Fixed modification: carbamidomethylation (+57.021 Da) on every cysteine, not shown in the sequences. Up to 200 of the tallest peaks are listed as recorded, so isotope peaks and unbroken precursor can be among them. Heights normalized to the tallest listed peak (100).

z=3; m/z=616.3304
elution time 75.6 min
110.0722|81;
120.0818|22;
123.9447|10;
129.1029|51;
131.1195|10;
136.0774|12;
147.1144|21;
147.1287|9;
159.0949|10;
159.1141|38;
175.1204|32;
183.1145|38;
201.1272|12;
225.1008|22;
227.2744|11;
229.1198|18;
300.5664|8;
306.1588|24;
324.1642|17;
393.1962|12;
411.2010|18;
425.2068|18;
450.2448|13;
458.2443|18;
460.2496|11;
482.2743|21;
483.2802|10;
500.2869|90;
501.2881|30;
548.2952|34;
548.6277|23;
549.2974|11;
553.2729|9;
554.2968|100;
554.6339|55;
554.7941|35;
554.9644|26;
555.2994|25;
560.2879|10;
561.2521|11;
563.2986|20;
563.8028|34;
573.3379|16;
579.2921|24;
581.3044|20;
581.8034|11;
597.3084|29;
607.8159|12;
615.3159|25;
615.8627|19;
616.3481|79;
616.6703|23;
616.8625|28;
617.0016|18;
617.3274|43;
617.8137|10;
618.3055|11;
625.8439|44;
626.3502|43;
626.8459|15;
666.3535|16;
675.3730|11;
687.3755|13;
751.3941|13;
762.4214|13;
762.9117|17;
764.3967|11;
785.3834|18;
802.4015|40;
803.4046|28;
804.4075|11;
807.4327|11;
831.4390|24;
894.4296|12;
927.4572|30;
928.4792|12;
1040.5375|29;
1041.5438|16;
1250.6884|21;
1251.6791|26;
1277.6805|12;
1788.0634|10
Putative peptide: SVHSSVPLLN[-17.0265]SKDPIDR (confidence 0.70)
Ions assigned: 110.0722 Imm-H, 159.1141 a2+, 175.1204 y1+, 306.1588 b3-H2O+, 324.1642 b3+, 393.1962 b4-H2O+, 411.2010 b4+, 482.2743 y4-H2O+, 483.2802 y4-H2O+ M+1, 500.2869 y4+, 501.2881 y4+ M+1, 554.2968 y15+++, 554.6339 y15+++ M+1, 554.9644 y15+++ M+2, 555.2994 y15+++ M+3, 579.2921 b6-H2O+, 597.3084 b6+, 625.8439 y11++, 626.3502 y11++ M+1, 626.8459 y11++ M+2, 675.3730 y12++, 762.4214 y14++, 807.4327 b8+, 927.4572 y8+, 1040.5375 y9+, 1041.5438 y9+ M+1, 1250.6884 y11+

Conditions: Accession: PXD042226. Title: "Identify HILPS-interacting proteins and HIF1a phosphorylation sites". The sample was prepared from Homo sapiens. The sample: material: RNA pull-down eluate; treatment: bait: biotinylated antisense HILPS RNA (control). Proteins were cut into peptides with trypsin. Setup: Q Exactive, HCD.